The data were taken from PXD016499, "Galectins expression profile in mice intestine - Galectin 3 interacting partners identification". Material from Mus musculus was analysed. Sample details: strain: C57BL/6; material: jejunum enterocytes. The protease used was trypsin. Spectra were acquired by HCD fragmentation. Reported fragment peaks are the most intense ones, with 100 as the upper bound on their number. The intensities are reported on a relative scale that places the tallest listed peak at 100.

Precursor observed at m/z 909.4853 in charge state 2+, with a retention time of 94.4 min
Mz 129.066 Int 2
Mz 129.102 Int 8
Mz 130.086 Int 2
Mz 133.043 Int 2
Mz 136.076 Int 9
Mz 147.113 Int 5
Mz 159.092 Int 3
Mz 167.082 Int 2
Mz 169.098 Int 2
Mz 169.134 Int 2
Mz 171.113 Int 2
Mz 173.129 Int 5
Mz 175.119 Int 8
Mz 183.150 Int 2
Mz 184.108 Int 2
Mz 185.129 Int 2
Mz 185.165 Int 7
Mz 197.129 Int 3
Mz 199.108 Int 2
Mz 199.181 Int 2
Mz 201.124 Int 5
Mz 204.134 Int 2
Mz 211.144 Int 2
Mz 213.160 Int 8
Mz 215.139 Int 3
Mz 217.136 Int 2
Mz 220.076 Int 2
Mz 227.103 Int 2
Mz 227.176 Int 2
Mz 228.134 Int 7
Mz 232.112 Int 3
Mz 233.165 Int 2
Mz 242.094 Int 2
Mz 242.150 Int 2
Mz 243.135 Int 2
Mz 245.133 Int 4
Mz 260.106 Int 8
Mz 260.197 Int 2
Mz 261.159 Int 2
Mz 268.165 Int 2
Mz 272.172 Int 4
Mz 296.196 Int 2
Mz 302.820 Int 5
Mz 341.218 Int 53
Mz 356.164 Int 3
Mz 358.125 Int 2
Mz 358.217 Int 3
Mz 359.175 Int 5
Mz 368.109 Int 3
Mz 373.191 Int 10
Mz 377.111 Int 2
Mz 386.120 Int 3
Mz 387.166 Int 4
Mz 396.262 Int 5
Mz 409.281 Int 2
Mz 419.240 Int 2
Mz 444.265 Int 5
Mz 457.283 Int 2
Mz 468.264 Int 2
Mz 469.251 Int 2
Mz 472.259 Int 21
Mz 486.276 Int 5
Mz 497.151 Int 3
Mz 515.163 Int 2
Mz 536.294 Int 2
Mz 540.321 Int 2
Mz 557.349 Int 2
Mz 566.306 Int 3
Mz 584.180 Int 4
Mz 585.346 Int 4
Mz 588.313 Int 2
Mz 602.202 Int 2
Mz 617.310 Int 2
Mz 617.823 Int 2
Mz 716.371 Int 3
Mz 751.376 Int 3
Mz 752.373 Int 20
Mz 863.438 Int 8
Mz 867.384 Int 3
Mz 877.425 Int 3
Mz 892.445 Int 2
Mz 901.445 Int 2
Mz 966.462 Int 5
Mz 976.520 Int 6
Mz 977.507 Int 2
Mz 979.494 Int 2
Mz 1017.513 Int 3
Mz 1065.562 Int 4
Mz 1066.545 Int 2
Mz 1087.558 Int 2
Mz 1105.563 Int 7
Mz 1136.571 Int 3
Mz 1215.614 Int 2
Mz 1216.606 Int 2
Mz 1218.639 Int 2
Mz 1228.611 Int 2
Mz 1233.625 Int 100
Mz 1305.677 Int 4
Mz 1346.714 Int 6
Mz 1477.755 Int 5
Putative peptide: LVQMIPAVVDGEFFPR
Certainty: secure, 99%
Alternative assignments: n/a
Modifications: none | Calculated mass: 1816.9546 Da | Precursor mass error: +0.8 ppm | Share of listed intensity explained: 61% | Bonds covered: 11 of 15 | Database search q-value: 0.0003 | From protein: Carboxylic ester hydrolase (Ces2b, Q6PDB7) | Organism: Mus musculus | Precursor neutral mass: 1816.956 Da | Residues the ladder does not order: L1-V2, A7-V8, V9-D10, G11-E12
Matched peaks: y1 at 175.119; y2 at 272.172; y3 at 419.240; y4 at 566.306; y6 at 752.373; y8 at 966.462; y10 at 1136.571; y11 at 1233.625; y11(2+) at 617.310; y12 at 1346.714; y13 at 1477.755; b2 at 213.160; b3 at 341.218; b4 at 472.259; b5 at 585.346; y11-18 at 1215.614; y11-17 at 1216.606; a2 at 185.165; a4 at 444.265; a5 at 557.349; internal PA at 169.098; internal AV at 171.113; internal IP-28 at 183.150; internal IP at 211.144; internal MI-28 at 217.136; internal VQ at 228.134; internal QM-28 at 232.112; internal MI at 245.133; internal QM at 260.106; internal PAV at 268.165; internal VQM at 359.175; internal QMI at 373.191